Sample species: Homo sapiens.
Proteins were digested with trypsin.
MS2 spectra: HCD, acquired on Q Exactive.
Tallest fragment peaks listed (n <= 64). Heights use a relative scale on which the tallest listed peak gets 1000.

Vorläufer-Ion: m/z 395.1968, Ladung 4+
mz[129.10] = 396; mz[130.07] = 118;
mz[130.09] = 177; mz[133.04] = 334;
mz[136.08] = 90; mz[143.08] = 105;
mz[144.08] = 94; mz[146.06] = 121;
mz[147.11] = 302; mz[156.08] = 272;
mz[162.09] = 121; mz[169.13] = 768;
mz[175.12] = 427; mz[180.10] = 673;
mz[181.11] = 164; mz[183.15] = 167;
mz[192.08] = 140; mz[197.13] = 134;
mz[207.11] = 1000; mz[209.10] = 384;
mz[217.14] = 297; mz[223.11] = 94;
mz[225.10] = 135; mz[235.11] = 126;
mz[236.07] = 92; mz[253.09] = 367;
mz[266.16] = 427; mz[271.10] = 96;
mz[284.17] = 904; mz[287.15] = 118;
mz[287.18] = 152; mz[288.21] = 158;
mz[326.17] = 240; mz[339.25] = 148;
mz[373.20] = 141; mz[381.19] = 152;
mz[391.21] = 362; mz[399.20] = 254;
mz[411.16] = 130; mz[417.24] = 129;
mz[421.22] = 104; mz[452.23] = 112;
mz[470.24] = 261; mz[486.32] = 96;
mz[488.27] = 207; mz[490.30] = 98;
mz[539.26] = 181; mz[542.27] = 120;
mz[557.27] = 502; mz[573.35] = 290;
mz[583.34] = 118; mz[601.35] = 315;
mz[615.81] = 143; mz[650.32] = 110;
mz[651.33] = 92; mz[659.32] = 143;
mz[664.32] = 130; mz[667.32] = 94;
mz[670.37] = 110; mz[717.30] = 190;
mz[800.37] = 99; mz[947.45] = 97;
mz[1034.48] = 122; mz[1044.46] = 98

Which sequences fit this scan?
LM(+15.99)SFRPIC(+57.02)SAN(+0.98)HK (99%)

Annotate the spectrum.
y1-H2O	129.10
y1-NH3	130.09
imm C(cam)	133.04
y1	147.11
b2-CH4SO	197.13
y2-H2O	266.16
y2	284.17
b5^2	326.17
int(SFR-H2O)	373.20
y3-H2O	381.19
int(SFR)	391.21
y3	399.20
int(SAN(+0.98)H)	411.16
y4-H2O	452.23
y4	470.24
y5-H2O	539.26
y9^2	542.27
y5	557.27
y10^2	615.81
y11-H2O^2	650.32
b5	651.33
y11^2	659.32
y6	717.30

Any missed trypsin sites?
No missed sites.

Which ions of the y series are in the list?
y1, y2, y3, y4, y5, y6, y9, y10 and y11.

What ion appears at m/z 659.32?
That peak, m/z 659.32, is y11^2: the last 11 residues (SFRPICSANHK), charge 2+.

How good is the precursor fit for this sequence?
Taking 395.1945 as the calculated m/z, the error equals +5.7 ppm.